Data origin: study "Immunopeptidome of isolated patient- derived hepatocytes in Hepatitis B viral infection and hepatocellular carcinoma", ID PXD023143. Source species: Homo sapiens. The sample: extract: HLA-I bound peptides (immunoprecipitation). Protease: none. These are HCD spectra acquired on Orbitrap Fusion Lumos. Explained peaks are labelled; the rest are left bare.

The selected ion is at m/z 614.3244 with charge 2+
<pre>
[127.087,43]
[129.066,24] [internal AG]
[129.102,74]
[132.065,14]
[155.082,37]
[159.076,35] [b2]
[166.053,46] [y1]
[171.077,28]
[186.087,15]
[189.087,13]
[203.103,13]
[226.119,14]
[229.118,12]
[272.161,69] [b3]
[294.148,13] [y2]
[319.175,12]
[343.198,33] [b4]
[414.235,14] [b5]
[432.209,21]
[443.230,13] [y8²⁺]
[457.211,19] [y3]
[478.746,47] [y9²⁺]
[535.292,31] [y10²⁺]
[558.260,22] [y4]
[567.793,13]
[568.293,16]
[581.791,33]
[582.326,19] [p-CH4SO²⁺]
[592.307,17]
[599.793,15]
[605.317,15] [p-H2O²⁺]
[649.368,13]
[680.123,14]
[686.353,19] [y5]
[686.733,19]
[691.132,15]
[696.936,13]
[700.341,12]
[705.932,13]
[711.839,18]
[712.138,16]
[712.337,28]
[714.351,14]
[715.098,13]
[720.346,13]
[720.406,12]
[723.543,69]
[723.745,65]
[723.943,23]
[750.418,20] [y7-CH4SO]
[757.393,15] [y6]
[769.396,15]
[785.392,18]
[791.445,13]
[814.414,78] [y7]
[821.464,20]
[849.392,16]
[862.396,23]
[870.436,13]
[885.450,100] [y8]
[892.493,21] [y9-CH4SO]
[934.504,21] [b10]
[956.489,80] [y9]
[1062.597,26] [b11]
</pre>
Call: TGLAAGAKTYKM(ox), probability 99%
Modifications: oxidation on M12
Chemical formula: C53H90N14O17S
Calculated mass: 1226.6329 Da
Error: +1.1 ppm
Matched intensity: 47%
Backbone bonds with an ion: 10 of 11
Source protein: Carbamoyl-phosphate synthase [ammonia], mitochondrial (CPS1, P31327)
Protein positions: 300-311
Species: Homo sapiens
Order taken from the database: T1-G2